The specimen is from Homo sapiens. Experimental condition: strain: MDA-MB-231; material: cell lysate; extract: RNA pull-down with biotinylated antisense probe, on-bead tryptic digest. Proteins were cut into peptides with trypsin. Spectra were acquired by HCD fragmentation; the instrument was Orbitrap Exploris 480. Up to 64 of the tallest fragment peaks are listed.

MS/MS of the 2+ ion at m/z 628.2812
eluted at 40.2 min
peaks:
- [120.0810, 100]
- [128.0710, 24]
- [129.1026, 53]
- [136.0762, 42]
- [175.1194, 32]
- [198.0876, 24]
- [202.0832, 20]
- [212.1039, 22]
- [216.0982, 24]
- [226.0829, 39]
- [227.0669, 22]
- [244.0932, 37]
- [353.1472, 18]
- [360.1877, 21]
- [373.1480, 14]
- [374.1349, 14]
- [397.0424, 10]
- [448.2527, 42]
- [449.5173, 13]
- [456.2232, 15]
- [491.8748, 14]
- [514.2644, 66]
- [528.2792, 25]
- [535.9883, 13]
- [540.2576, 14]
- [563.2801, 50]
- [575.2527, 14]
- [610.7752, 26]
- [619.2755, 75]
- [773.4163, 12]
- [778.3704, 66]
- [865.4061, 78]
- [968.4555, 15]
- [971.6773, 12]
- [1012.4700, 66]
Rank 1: QDFSSQDSVSR
Certainty: near certain, 99%
Modified residues: none
Chemical formula: C50H78N16O22
Calculated monoisotopic mass: 1254.5477 Da
Precursor mass error: +0.2 ppm
Bond coverage: 6 of 10
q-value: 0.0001
Source protein: 5'-3' DNA helicase ZGRF1 (ZGRF1, Q86YA3)
Location: 1214-1224
Species: Homo sapiens
Order not fixed by the main ion series: Q1-D2, S5-Q6, S8-S10
Ion assignments: immonium F (120.08) | y1 (175.12) | a2 (216.10) | b2-18 (226.08) | b2-17 (227.07) | b2 (244.09) | b3-18 (373.15) | b3-17 (374.13) | y4 (448.25) | y5 (563.28) | prec-18^2+ (619.28) | y7 (778.37) | y8 (865.41) | y9 (1012.47)